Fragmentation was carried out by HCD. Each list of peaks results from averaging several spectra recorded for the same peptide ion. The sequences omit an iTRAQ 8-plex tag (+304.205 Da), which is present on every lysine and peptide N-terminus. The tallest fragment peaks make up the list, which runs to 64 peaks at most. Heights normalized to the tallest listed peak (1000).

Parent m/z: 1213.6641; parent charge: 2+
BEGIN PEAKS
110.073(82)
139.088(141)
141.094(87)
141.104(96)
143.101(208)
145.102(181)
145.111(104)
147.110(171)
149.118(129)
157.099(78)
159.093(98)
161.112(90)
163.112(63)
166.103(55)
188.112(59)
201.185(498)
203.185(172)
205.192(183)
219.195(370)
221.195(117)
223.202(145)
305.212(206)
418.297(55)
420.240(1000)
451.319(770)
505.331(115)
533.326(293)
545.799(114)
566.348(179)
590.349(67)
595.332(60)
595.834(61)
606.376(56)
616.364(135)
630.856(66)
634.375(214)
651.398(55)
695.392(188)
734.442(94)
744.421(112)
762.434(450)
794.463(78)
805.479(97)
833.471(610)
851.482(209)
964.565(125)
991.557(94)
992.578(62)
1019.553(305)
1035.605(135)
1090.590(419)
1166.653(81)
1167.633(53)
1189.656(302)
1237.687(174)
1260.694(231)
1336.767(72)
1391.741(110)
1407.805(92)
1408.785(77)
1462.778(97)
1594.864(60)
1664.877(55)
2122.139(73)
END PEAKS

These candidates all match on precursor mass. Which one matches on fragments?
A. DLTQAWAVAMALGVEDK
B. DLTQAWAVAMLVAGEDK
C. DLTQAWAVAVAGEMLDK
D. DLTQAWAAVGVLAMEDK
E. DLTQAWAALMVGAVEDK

A, peptide DLTQAWAVAMALGVEDK.

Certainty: confident, 99%
Annotated peaks: internal GV 157.10, imm. W 159.09, cleaved tag 305.21, b1+ 420.24, y1+ 451.32, a2+ 505.33, b2+ 533.33, y2+ 566.35, a3+ 606.38, b3-H2O+ 616.36, b3+ 634.38, y3+ 695.39, a4+ 734.44, b4-H2O+ 744.42, b4+ 762.43, y4+ 794.46, a5+ 805.48, b5+ 833.47, y5+ 851.48, y6+ 964.57, a6+ 991.56, b6+ 1019.55, y7+ 1035.61, b7+ 1090.59, y8+ 1166.65, b8+ 1189.66, y9+ 1237.69, b9+ 1260.69, y10+ 1336.77, b10+ 1391.74, y11+ 1407.81, y11+ isotope 1408.79, b11+ 1462.78